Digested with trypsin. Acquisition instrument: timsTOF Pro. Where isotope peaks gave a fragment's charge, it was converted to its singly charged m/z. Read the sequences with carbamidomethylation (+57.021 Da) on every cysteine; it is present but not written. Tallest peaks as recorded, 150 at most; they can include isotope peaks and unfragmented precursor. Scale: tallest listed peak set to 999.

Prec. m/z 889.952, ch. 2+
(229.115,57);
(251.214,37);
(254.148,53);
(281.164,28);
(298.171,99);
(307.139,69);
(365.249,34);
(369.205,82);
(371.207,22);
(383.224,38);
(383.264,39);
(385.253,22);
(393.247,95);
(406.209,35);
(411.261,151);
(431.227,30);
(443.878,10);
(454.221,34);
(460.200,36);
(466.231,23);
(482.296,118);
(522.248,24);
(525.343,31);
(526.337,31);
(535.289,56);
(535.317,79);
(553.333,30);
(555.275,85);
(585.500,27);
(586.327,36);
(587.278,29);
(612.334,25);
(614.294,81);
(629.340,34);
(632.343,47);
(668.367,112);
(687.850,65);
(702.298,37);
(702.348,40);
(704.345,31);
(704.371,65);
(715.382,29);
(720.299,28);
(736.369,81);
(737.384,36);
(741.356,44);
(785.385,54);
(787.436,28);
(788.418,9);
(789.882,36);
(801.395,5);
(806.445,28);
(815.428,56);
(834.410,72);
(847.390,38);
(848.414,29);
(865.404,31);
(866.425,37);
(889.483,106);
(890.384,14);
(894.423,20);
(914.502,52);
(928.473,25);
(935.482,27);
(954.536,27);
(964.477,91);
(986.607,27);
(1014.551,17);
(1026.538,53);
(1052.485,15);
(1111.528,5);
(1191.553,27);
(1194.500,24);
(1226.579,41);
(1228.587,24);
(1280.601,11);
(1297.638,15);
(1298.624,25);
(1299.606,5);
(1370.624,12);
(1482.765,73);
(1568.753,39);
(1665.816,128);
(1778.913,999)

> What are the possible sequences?
LPSLAADFVESKDVCK [99%]

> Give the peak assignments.
411.261 → b4
1665.816 → y15
482.296 → b5
668.367 → b7
298.171 → b3
393.247 → b4-H2O
964.477 → y8
555.275 → internal PSLAAD
736.369 → y6
535.317 → b6-H2O
307.139 → y2
815.428 → b8
914.502 → b9
741.356 → y13^2
1226.579 → y10
383.264 → a4
1568.753 → y14
847.390 → y7-H2O
460.200 → internal ESKD
406.209 → y3
865.404 → y7
553.333 → b6
787.436 → a8
1280.601 → y11-NH3
1111.528 → y9